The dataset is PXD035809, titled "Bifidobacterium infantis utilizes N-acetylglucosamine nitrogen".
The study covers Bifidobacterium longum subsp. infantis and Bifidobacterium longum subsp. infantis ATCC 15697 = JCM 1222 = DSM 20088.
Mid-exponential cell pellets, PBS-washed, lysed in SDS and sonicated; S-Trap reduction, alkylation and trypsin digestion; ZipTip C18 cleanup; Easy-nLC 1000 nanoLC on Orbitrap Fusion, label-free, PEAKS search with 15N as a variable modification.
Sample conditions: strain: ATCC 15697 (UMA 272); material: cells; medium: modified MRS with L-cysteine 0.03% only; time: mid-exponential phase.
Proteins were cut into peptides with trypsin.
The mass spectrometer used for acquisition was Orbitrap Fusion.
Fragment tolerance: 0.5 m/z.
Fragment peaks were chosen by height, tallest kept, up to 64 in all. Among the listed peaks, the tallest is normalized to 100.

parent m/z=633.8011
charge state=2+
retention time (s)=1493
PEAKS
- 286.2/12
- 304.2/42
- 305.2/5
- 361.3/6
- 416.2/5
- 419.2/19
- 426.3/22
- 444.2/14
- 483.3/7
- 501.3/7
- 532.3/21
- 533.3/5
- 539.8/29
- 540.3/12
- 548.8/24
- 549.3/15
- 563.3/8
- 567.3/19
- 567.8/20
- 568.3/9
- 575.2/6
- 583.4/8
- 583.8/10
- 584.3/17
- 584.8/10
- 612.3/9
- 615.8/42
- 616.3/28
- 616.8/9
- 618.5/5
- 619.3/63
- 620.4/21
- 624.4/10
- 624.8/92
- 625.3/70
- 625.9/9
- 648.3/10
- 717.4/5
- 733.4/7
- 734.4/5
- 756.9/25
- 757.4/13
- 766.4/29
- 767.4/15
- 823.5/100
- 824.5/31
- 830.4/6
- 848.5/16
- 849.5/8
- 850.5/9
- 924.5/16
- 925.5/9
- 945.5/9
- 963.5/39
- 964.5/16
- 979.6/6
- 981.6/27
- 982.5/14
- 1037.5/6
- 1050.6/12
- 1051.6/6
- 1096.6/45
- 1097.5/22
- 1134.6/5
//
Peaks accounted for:
ion	m/z
b3	286.2
y2	304.2
a5	416.2
y3	419.2
b5-18	426.3
b5	444.2
b6-18	483.3
b6	501.3
y4	532.3
y4 isotope	533.3
y10^2	548.8
y11^2	584.3
y5	619.3
y5 isotope	620.4
parent-18^2	624.8
b7	648.3
b8-18	717.4
y6	766.4
y6 isotope	767.4
y7	823.5
y7 isotope	824.5
b9-18	830.4
b9	848.5
b9 isotope	849.5
y8	924.5
y8 isotope	925.5
b10-18	945.5
b10	963.5
b10 isotope	964.5
y9	981.6
y9 isotope	982.5
y10	1096.6
y10 isotope	1097.5
Leading candidate: VADGTGFSLDER
ID confidence: secure, 99%
Other contenders: none found
Mods: none
Molecular formula: C53H83N15O21
Calculated mass: 1265.5888 Da
Matched intensity: 65%
Cleavages seen: 10 of 11
Source protein: Bifunctional purine biosynthesis protein PurH (purH, Q8G6B1)
Residues: 162-173
Organism: Bifidobacterium longum
Observed mass: 1265.588 Da
Stretches of unproven order: E11-R12